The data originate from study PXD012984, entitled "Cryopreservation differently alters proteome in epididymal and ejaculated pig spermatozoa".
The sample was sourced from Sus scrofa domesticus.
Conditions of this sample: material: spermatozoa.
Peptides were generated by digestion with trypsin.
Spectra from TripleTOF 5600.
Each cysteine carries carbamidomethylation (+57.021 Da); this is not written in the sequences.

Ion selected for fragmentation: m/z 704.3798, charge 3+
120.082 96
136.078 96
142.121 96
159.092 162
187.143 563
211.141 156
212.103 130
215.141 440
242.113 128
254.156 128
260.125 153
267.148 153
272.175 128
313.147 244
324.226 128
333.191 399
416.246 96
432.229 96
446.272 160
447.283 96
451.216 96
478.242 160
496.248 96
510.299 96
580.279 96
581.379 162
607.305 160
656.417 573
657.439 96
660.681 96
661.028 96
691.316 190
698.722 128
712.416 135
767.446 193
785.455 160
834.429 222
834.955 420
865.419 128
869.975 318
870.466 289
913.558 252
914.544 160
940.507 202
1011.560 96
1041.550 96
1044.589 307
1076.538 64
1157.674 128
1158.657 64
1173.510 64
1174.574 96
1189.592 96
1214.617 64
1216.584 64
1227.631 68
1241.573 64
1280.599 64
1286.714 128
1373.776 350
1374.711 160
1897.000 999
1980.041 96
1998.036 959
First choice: ITGTAFFSELMKEPILWK
Confidence in the match: almost certain
Modified residues: none; Elemental formula: C101H155N21O26S; Precursor mass error: +0.1 ppm; Share of listed intensity explained: 55%; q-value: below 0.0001; Order taken from the database: G3-T4, A5-F7, P14-I15, W17-K18
Fragment annotation: {"1897.000": "y16", "1998.036": "y17", "656.417": "y5", "187.143": "a2", "215.141": "b2", "333.191": "y2", "1373.776": "y11", "869.975": "y14²⁺", "1044.589": "y8", "913.558": "y7", "767.446": "y6-H2O", "159.092": "Imm-W", "446.272": "y3", "785.455": "y6", "260.125": "int(TGT)", "242.113": "int(TGT-H2O)", "324.226": "int(PIL)", "1157.674": "y9", "1286.714": "y10", "120.082": "Imm-F", "1980.041": "y17-H2O"}